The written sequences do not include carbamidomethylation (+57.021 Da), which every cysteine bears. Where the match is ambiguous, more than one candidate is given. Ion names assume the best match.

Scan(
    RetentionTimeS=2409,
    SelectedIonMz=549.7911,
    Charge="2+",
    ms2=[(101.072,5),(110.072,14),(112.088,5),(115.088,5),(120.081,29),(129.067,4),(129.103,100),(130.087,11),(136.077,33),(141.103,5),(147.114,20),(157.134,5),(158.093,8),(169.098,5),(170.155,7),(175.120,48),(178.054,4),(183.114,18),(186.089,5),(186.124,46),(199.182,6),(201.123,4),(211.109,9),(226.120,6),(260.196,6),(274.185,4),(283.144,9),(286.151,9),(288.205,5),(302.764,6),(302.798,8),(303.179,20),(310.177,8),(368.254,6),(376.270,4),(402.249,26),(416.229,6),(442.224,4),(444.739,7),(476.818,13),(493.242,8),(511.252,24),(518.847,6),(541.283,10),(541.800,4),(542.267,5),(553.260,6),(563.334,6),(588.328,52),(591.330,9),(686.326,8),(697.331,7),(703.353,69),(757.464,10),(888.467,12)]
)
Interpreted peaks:
175.120	y1 +R
303.179	y2 +Q
402.249	y3 +V
588.328	y4 +W
703.353	y5 +D
416.229	y6 2+ +K
888.467	y7 +G
444.739	y7 2+
211.109	b2 +[Gln->pyro-Glu]-QV
511.252	b5 +GKD
697.331	b6 +W
158.093	y1-NH3
286.151	y2-NH3
686.326	y5-NH3
493.242	b5-H2O
183.114	a2
541.283	prec-NH3 2+
186.124	GK internal
101.072	imm. Q
112.088	imm. R-NH3
Likeliest peptide: [Gln->pyro-Glu]-QVGKDWVQR - high, 99%
Monoisotopic mass: 1097.5618 Da
Mass error: +5.3 ppm
Intensity explained: 51%
Bonds covered: 7 of 8
Measured neutral mass: 1097.568 Da
Residues whose order the peaks leave open: Q1-V2

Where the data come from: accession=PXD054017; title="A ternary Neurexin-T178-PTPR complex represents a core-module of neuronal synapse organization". Species listed for the study: Mus musculus and Rattus norvegicus. The digest was prepared with trypsin. MS2 fragmentation method: HCD.